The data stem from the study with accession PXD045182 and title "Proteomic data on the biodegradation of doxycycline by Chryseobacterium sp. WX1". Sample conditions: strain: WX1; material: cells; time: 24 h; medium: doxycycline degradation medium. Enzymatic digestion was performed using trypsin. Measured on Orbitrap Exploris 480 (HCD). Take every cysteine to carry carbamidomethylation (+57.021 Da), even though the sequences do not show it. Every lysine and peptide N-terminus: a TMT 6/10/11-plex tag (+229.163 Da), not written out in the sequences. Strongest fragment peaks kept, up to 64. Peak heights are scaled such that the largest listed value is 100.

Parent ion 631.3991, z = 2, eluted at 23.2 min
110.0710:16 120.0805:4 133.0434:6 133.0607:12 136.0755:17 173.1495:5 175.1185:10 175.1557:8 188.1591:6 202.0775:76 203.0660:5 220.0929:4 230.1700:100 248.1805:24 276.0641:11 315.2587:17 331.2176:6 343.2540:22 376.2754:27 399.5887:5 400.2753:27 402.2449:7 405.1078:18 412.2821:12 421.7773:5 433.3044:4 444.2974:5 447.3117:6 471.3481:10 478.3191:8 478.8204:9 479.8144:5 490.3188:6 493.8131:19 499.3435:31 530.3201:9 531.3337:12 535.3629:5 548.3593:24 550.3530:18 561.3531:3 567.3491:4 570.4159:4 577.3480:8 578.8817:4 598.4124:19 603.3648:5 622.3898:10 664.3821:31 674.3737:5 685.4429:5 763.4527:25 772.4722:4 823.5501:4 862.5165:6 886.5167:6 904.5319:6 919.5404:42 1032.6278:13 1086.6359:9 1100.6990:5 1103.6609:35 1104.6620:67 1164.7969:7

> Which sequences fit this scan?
{"IGVVSSNK": "99%"}

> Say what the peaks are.
230.1700 = tag ion, 315.2587 = a1+, 343.2540 = b1+, 376.2754 = y1+, 400.2753 = b2+, 471.3481 = a3+, 490.3188 = y2+, 499.3435 = b3+, 570.4159 = a4+, 577.3480 = y3+, 598.4124 = b4+, 622.3898 = parent-H2O++, 664.3821 = y4+, 685.4429 = b5+, 763.4527 = y5+, 772.4722 = b6+, 862.5165 = y6+, 886.5167 = b7+, 919.5404 = y7+